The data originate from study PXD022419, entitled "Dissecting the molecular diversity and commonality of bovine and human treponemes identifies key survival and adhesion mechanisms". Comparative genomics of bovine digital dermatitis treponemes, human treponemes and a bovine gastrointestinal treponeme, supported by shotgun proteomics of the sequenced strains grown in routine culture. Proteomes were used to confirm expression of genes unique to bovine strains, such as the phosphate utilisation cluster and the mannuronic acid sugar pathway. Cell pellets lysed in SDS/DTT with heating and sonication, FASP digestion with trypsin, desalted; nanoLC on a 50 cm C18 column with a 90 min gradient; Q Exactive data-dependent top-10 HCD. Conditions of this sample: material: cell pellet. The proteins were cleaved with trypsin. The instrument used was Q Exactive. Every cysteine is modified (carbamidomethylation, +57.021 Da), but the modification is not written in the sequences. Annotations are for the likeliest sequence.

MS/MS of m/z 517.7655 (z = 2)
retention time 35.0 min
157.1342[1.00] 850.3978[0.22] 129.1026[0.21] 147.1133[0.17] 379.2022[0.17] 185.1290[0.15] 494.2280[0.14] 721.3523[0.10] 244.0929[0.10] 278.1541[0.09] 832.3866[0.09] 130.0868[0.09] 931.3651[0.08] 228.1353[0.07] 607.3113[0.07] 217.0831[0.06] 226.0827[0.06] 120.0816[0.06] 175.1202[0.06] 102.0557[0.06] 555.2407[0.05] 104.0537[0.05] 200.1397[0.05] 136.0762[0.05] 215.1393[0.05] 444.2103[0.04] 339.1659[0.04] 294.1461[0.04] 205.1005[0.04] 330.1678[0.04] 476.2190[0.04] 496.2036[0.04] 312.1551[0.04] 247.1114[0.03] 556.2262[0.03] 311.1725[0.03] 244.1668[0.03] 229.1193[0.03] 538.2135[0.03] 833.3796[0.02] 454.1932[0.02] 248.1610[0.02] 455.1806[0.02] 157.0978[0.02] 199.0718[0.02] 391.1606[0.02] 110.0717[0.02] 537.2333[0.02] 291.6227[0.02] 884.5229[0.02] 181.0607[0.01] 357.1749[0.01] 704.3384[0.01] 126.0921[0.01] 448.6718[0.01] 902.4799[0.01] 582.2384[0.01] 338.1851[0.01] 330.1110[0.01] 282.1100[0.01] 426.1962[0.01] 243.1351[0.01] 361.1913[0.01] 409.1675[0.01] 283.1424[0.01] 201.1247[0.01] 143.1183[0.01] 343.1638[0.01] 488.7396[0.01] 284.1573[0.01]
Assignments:
* 147.1133 = y1
* 278.1541 = y2
* 379.2022 = y3
* 494.2280 = y4
* 607.3113 = y5
* 721.3523 = y6
* 850.3978 = y7
* 185.1290 = b2
* 129.1026 = y1-H2O
* 130.0868 = y1-NH3
* 361.1913 = y3-H2O
* 476.2190 = y4-H2O
* 832.3866 = y7-H2O
* 833.3796 = y7-NH3
* 157.1342 = a2
* 199.0718 = int. DT-H2O
* 200.1397 = int. NL-CO
* 201.1247 = int. LD-CO
* 215.1393 = int. IE-CO
* 217.0831 = int. DT
* 226.0827 = int. EN-H2O
* 228.1353 = int. NL
* 229.1193 = int. LD
* 243.1351 = int. IE
* 244.0929 = int. EN
* 312.1551 = int. LDT-H2O
* 330.1678 = int. LDT
* 339.1659 = int. IEN-H2O
* 343.1638 = int. NLD
* 357.1749 = int. IEN
* 444.2103 = int. NLDT
* 102.0557 = immonium E
* 104.0537 = immonium M
Likeliest peptide: AIENLDTMK - 99%
Formula: C43H75N11O16S
Share of listed intensity explained: 79%
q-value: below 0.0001
Measured neutral mass: 1033.516 Da
Residues whose order the peaks leave open: A1-I2